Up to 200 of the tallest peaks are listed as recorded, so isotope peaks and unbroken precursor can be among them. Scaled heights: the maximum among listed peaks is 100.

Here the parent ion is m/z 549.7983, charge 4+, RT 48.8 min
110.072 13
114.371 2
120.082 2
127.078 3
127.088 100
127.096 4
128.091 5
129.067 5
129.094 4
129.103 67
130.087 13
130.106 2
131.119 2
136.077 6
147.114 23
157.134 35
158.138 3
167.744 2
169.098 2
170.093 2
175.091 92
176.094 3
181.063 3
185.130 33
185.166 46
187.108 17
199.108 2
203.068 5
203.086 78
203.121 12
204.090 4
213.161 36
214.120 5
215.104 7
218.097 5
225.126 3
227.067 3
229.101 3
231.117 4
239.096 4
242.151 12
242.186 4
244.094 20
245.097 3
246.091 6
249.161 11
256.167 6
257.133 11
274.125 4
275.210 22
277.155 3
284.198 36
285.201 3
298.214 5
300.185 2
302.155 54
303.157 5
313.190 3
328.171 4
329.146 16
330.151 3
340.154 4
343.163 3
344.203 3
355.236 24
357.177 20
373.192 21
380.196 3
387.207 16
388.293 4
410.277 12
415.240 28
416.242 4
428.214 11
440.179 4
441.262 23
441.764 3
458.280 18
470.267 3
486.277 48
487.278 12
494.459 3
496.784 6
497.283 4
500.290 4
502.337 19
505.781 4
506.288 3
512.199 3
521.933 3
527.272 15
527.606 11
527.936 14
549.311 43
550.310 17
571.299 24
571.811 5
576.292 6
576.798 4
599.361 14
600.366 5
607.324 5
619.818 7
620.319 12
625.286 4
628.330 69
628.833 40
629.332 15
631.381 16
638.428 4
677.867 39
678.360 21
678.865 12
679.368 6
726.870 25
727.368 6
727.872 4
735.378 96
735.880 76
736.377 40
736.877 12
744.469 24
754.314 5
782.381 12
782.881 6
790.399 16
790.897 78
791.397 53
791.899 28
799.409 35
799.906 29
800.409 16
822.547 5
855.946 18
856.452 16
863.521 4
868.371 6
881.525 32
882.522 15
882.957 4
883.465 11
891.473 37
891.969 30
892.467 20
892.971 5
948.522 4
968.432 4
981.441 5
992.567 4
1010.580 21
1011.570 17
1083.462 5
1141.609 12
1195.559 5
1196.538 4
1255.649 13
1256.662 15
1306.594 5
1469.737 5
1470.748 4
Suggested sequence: AMVLALQDVNMEHLENLKK [very strong, 99%]
Modified residues: none | Chemical formula: C95H162N26O29S2 | Calculated mass: 2195.1442 Da | Error: +9.0 ppm | Taxon: Homo sapiens
Annotation: {"735.38": "y(12)++", "175.09": "a(2)", "790.90": "y(13)-NH3++", "203.09": "b(2)", "735.88": "y(12)++ 13C", "628.33": "y(10)++", "129.10": "y(1)-H2O", "302.16": "b(3)", "791.40": "y(13)-NH3++ 13C", "486.28": "b(5)", "185.17": "int(VL-CO)", "628.83": "y(10)++ 13C", "736.38": "y(12)++ 13C2", "677.87": "y(11)++", "891.47": "y(15)++", "213.16": "int(VL)", "284.20": "int(VLA)", "157.13": "int(LA-CO)", "799.41": "y(13)++", "185.13": "int(LA)", "881.53": "y(7)", "891.97": "y(15)++ 13C", "799.91": "y(13)++ 13C", "415.24": "b(4)", "791.90": "y(13)-NH3++ 13C2", "726.87": "y(12)-NH3++", "744.47": "y(6)", "441.26": "y(7)++", "147.11": "y(1)", "275.21": "y(2)", "244.09": "int(QD)", "892.47": "y(15)++ 13C2", "357.18": "int(LQD)", "502.34": "y(4)", "458.28": "a(5)", "855.95": "y(14)++", "187.11": "int(DV-CO)", "790.40": "y(13)-H2O++", "856.45": "y(14)++ 13C", "329.15": "int(DVN)", "631.38": "y(5)", "800.41": "y(13)++ 13C2", "629.33": "y(10)++ 13C2", "882.52": "y(7) 13C", "1256.66": "y(10) 13C", "599.36": "b(6)", "130.09": "y(1)-NH3", "1255.65": "y(10)", "110.07": "immonium H", "1141.61": "y(9)", "242.15": "int(LQ)", "203.12": "int(MV-CO)", "487.28": "b(5) 13C", "736.88": "y(12)++ 13C3", "428.21": "int(ALQD)", "619.82": "y(10)-NH3++", "215.10": "int(DV)", "727.37": "y(12)-NH3++ 13C", "496.78": "y(8)-H2O++", "246.09": "int(NM)", "600.37": "b(6) 13C", "303.16": "b(3) 13C", "1469.74": "y(12)", "298.21": "int(LAL)", "214.12": "int(VN)", "218.10": "int(NM-CO)", "892.97": "y(15)++ 13C3", "204.09": "b(2) 13C", "497.28": "y(8)-H2O++ 13C", "882.96": "y(15)-NH3++", "1470.75": "y(12) 13C", "242.19": "int(LK)", "416.24": "b(4) 13C", "863.52": "y(7)-H2O", "992.57": "y(8)-H2O", "727.87": "y(12)-NH3++ 13C2", "231.12": "int(MV)", "388.29": "y(3)", "330.15": "int(DVN) 13C", "176.09": "a(2) 13C", "343.16": "int(QDV)", "344.20": "int(MVL)", "313.19": "int(ALQ)", "158.14": "int(LA-CO) 13C", "470.27": "int(LENL)", "441.76": "y(7)++ 13C", "380.20": "int(EHL)", "245.10": "int(QD) 13C", "285.20": "int(VLA) 13C", "130.11": "y(1)-H2O 13C"}

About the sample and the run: The specimen is from Homo sapiens. Protease used: trypsin. These are HCD spectra.